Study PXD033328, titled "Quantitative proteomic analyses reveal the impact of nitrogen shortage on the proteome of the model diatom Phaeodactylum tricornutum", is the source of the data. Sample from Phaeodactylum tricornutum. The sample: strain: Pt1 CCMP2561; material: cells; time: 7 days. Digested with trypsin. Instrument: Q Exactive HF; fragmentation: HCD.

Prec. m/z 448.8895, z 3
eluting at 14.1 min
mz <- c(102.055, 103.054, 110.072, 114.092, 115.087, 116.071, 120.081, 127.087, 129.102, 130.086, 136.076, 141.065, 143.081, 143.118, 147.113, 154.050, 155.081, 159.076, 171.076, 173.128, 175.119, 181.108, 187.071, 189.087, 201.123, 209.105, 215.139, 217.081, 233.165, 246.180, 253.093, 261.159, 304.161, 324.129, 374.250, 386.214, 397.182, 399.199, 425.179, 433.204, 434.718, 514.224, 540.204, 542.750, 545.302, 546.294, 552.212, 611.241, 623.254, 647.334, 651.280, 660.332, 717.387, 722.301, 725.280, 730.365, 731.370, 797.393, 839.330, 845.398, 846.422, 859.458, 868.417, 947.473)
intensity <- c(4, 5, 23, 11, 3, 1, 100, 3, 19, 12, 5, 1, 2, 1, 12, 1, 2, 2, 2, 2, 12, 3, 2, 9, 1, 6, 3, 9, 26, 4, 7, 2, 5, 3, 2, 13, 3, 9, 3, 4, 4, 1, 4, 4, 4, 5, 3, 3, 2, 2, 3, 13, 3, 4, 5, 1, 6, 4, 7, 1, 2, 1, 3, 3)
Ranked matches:
- FISEAHDANNVK (99%)
Modified residues: none
Mass error: -0.2 ppm
Intensity explained: 68%
Backbone bonds with an ion: 7 of 11
From protein: SAP domain-containing protein (PHATRDRAFT_48114, B7G614)
Order not fixed by the main ion series: F1-I2, S3-E4, A8-N10
Interpreted peaks:
mz,ion
102.06,imm E
110.07,imm H
120.08,imm F
129.10,y1-H2O
130.09,y1-NH3
147.11,y1
159.08,int DA-CO
173.13,int IS-CO
181.11,int AH-CO
187.07,int DA
189.09,int SE-CO
201.12,int IS
209.11,int AH
217.08,int SE
233.17,a2
246.18,y2
253.09,int HD
261.16,b2
324.13,int AHD
399.20,y7++
425.18,int SEAH
434.72,y8++
542.75,y10++
545.30,y5
660.33,y6
797.39,y7
868.42,y8